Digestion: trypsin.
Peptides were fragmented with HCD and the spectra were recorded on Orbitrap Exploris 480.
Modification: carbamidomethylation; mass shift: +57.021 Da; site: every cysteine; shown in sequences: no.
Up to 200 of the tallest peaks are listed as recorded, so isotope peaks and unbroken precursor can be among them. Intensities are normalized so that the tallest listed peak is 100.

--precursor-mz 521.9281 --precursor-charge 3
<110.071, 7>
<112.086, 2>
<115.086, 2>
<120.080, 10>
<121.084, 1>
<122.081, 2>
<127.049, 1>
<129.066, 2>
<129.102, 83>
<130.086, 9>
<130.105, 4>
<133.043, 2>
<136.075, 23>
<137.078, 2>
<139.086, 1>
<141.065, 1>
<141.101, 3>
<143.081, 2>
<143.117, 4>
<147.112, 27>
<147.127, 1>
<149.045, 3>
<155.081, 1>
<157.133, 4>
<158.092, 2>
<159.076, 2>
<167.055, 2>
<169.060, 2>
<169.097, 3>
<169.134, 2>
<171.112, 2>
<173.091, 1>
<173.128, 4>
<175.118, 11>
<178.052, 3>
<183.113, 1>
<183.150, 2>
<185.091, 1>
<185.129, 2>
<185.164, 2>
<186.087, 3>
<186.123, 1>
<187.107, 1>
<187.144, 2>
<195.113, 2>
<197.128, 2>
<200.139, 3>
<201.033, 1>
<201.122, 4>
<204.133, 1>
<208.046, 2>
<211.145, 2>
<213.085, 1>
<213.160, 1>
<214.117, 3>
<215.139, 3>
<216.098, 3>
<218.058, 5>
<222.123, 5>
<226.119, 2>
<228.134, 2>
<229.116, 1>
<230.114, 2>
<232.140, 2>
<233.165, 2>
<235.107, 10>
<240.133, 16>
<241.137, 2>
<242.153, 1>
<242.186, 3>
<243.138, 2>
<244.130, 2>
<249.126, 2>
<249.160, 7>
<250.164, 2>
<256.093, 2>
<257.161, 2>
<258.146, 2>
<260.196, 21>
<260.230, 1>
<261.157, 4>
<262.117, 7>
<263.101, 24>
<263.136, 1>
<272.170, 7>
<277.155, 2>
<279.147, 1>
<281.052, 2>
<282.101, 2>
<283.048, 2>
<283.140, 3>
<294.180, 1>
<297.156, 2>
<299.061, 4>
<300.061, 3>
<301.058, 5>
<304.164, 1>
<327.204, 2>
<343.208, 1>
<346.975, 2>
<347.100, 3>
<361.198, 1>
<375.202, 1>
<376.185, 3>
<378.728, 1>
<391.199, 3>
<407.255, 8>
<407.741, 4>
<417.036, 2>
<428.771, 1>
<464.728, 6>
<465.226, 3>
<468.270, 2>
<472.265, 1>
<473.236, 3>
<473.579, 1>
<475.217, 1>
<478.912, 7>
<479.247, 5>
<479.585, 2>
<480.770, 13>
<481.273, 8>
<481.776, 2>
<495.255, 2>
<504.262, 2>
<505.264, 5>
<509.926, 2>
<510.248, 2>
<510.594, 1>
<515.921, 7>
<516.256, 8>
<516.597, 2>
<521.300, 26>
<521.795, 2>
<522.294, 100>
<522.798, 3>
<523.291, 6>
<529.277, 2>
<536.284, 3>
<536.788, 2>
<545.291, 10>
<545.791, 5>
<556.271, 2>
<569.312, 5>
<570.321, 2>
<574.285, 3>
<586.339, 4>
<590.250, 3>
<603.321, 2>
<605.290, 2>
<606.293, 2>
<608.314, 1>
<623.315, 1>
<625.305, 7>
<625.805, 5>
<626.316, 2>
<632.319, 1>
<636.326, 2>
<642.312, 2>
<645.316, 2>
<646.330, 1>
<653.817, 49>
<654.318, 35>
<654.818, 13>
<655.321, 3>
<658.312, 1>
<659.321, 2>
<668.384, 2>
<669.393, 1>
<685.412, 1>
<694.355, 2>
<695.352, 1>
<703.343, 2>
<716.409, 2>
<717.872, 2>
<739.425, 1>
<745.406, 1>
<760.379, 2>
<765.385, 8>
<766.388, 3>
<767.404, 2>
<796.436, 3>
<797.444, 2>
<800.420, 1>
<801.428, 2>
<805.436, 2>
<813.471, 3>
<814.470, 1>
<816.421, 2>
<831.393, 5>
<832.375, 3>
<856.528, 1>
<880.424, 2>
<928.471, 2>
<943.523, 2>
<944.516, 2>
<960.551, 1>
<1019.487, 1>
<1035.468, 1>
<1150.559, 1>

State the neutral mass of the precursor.
The calculation (m/z − 1.00728) × 3 returns 1562.762 Da.

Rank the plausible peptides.
EKGCEFGAVTGRPR, firm

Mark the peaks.
Imm-R-17 112.086
Imm-F 120.080
Imm-F M+1 121.084
Imm-C(cam) 133.043
y1-17 158.092
y1 175.118
internal GAV 228.134
b2-18 240.133
b2-18 M+1 241.137
b2 258.146
y2 272.170
b3-18 297.156
y6(2+) 343.208
internal GCE 347.100
internal FGAV 375.202
y7(2+) 378.728
y4-17 468.270
y13(3+) 478.912
y13(3+) M+1 479.247
y13(3+) M+2 479.585
y9(2+) 480.770
y9(2+) M+1 481.273
y9(2+) M+2 481.776
prec-18(3+) 515.921
prec-17(3+) 516.256
y10-18(2+) 536.284
y10-18(2+) M+1 536.788
y10(2+) 545.291
y10(2+) M+1 545.791
y5-17 569.312
y5-17 M+1 570.321
y5 586.339
y11(2+) 625.305
y11(2+) M+1 625.805
y12(2+) 653.817
y12(2+) M+1 654.318
y12(2+) M+2 654.818
y12(2+) M+3 655.321
y6-17 668.384
y6-17 M+1 669.393
y6 685.412
y7-17 739.425
y8-17 796.436
y8-17 M+1 797.444
y8 813.471
y8 M+1 814.470